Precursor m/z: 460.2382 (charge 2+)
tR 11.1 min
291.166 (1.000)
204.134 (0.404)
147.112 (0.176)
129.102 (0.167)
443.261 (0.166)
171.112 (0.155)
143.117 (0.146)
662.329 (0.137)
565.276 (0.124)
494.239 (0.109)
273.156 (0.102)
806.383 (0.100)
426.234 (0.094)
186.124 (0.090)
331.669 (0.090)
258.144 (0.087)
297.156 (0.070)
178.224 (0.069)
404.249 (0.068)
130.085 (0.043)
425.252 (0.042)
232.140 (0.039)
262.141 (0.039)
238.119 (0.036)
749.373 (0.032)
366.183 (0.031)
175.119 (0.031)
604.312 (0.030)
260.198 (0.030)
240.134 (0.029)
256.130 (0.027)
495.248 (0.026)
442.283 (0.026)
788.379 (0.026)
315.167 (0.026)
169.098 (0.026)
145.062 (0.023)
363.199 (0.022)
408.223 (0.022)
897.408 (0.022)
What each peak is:
y1 175.119
y3 363.199
y4 494.239
y5 565.276
y6 662.329
y6²⁺ 331.669
y8 806.383
b2 171.112
b3 258.144
b5 426.234
y7-H2O²⁺ 366.183
y8-H2O 788.379
b3-H2O 240.134
b5-H2O 408.223
a2 143.117
internal SPA-H2O 238.119
internal SPA 256.130
Likeliest peptide: LGSPAMTSR
Confidence: secure
PTMs: none | Monoisotopic mass: 918.4593 Da | Precursor mass error: +2.8 ppm | Matched intensity: 32% | Bond coverage: 7 of 8 | Protein match: Uncharacterized protein (I4F81_002660, A0ACC3BQ44) | Protein positions: 453-461

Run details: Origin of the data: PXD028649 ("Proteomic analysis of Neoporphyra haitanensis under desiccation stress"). The sample was sourced from Pyropia haitanensis. The enzyme used for digestion was trypsin. Instrument used: Orbitrap Fusion Lumos. Fragmentation used: HCD.